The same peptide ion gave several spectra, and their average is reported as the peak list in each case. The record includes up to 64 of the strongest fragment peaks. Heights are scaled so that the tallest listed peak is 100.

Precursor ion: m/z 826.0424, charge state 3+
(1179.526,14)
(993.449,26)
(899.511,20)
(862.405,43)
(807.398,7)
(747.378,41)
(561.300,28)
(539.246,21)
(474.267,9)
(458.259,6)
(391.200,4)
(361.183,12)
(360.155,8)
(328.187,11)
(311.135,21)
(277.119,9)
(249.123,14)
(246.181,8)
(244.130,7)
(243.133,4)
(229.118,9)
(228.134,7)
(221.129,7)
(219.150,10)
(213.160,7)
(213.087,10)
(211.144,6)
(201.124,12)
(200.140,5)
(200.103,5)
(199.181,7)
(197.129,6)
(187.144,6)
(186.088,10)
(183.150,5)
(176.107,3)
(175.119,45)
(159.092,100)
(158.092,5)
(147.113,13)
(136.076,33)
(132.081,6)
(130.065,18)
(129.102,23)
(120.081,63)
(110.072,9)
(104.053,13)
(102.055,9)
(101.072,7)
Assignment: FTEAQFETLTEWMDWSLADR
Chance of being right: 90%
Explained intensity: 61%; Species: Escherichia coli
Assignments: {"159.092": "imm(W)", "120.081": "imm(F)", "175.119": "y1", "862.405": "y7", "747.378": "y6", "561.300": "y5", "993.449": "y8", "1179.526": "y9", "249.123": "b2", "104.053": "imm(M)", "361.183": "y3", "201.124": "int(SL)", "474.267": "y4", "277.119": "int(FE)", "102.055": "imm(E)", "360.155": "b3-H2O", "221.129": "a2", "101.072": "imm(Q)", "200.103": "int(AQ)", "158.092": "y1-NH3"}

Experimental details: The sample analysed here came from Escherichia coli. Fragment ions were generated by HCD.